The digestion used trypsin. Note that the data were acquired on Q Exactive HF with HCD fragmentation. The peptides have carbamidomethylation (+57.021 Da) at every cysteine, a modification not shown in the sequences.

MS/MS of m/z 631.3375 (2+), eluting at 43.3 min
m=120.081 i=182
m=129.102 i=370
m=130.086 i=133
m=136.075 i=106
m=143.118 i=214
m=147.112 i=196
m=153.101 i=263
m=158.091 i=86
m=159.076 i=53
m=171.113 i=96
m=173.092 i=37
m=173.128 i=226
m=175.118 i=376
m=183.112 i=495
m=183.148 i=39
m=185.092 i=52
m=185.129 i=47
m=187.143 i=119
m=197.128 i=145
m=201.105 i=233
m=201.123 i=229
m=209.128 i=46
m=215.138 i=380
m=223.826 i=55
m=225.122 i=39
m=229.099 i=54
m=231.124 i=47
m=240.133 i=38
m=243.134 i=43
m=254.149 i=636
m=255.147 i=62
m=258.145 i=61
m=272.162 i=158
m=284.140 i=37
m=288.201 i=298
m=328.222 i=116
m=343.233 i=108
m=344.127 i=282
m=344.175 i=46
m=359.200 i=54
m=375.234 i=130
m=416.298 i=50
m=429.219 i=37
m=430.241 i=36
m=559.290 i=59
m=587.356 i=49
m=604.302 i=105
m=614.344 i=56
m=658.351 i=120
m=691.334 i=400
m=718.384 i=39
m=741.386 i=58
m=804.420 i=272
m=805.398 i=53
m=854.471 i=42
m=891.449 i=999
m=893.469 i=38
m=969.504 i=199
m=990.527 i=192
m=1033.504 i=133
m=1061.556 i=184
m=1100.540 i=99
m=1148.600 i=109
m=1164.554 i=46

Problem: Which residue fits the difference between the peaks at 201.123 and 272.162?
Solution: The step is 71.039; alanine (A) has residue mass 71.037 and matches it.

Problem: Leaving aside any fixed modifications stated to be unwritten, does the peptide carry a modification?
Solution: No modifications to list.

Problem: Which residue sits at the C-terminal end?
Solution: R, that is, arginine.

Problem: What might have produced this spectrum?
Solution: LSAVSLSNDTVR (99%)

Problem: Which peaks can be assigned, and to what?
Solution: 143.118 (internal-AV-CO), 158.091 (y1-NH3), 159.076 (internal-SA), 171.113 (internal-AV), 173.128 (a2), 175.118 (y1), 183.112 (b2-H2O), 201.123 (b2), 240.133 (internal-SAV-H2O), 254.149 (b3-H2O), 258.145 (internal-SAV), 272.162 (b3), 375.234 (y3), 604.302 (y5), 691.334 (y6), 804.420 (y7), 891.449 (y8), 990.527 (y9), 1061.556 (y10), 1148.600 (y11)

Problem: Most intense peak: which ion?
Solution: The ion observed at m/z 891.449 is y8. It represents the last 8 residues (SLSNDTVR), charge 1+.

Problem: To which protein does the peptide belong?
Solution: SCAN domain containing 3 (Zbed5, B2RPU8), residues 297 to 308.